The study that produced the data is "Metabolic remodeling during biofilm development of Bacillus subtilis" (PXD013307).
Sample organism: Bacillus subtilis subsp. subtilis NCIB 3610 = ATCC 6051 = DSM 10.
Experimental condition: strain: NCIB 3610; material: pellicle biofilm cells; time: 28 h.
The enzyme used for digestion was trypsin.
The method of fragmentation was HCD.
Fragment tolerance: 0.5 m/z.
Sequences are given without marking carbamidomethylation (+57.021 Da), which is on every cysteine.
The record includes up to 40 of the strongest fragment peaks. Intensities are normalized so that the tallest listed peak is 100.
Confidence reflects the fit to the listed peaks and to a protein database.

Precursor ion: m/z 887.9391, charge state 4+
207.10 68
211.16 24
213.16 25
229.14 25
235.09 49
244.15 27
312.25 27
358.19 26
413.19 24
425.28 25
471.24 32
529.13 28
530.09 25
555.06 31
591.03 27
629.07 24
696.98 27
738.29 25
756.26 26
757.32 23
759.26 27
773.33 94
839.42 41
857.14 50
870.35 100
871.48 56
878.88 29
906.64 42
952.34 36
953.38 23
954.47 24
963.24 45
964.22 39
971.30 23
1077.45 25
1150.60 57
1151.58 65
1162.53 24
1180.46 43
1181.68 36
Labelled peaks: 1077.45: y(10); 213.16: b(2) +DP; 312.25: b(3) +V; 425.28: b(4) +L; 1180.46: b(22)²⁺; 244.15: y(2)-H2O; 954.47: b(9)-H2O
Sequence: DPVLGYVVEVEHADGLSTVYQSLSEVSVEQGDK
Est. probability: 60%
Neutral mass: 3547.727 Da